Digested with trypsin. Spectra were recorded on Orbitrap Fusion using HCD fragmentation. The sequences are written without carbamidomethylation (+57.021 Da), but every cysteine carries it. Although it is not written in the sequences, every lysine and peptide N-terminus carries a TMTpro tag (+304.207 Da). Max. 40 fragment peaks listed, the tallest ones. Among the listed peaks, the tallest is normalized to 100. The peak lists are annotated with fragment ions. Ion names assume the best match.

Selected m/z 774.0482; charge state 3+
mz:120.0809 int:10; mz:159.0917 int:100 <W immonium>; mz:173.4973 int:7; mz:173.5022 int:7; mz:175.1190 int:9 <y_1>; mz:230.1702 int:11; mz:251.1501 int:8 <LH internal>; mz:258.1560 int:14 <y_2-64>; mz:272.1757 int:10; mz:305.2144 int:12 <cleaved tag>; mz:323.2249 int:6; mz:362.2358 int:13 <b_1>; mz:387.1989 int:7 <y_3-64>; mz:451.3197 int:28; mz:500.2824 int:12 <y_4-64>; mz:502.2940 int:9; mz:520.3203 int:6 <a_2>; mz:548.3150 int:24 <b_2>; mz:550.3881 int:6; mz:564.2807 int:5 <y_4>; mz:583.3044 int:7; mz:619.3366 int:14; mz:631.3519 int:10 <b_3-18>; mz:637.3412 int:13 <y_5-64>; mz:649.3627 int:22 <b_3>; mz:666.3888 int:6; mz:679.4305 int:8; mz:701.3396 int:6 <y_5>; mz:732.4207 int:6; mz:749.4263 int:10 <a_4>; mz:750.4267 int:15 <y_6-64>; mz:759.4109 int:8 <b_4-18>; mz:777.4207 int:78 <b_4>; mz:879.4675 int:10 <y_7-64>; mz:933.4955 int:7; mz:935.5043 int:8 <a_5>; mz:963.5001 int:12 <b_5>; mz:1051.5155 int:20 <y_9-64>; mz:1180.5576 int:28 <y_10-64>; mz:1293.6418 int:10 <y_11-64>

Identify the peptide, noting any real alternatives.
GWTQWIEGDELHLEM[Oxidation]R
Reliability: high